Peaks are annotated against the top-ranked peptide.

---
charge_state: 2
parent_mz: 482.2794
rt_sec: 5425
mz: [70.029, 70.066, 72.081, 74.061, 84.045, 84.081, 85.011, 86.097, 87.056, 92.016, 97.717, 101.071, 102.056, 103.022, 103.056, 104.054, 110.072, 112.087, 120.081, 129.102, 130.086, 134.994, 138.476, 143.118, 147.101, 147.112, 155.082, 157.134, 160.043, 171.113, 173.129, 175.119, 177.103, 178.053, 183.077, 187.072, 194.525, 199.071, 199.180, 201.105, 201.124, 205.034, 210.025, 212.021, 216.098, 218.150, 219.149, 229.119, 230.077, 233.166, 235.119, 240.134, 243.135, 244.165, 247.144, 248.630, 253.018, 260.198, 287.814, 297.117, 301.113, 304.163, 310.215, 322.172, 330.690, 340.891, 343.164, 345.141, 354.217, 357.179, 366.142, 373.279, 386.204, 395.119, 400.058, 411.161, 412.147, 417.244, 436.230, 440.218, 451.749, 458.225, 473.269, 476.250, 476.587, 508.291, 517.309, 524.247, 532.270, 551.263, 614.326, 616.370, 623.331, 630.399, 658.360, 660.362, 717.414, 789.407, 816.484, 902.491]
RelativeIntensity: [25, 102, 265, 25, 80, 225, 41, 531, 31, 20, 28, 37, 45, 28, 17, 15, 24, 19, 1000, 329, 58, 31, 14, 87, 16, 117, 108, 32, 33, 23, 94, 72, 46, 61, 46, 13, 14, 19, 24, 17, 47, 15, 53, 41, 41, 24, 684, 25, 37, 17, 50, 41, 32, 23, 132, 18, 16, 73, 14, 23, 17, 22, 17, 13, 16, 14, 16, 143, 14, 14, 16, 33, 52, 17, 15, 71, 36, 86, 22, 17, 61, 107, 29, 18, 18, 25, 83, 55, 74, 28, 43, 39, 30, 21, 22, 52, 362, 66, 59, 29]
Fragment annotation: 72.081 imm. V; 74.061 imm. T; 84.045 imm. E-H2O; 84.081 imm. K-NH3; 86.097 imm. L/I; 87.056 imm. N; 102.056 imm. E; 120.081 imm. F; 129.102 y1-H2O; 130.086 y1-NH3; 147.112 y1; 173.129 internal VT-CO; 201.124 internal VT; 216.098 internal TN; 219.149 a2; 243.135 internal EL; 247.144 b2; 260.198 y2; 345.141 internal TNE; 357.179 internal NEL; 373.279 y3; 458.225 internal TNEL; 473.269 precursor-H2O 2+; 616.370 y5; 717.414 y6; 816.484 y7
Potential peptides:
- FVTNELLK | 0.99
PTMs: none
Formula: C45H74N10O13
Monoisotopic mass: 962.5437 Da
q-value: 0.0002
Source protein: Alanine racemase 1 (alr1, P63479)
Probable co-eluting peptide: QANDIIEKDLER [z=3] - 175.119 y1; 304.163 y2; 417.244 y3; 532.270 y4; 789.407 y6; 902.491 y7

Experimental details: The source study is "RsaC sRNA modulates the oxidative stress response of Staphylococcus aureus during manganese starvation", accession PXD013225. Sample origin: Staphylococcus aureus. Enzyme used for proteolysis: trypsin.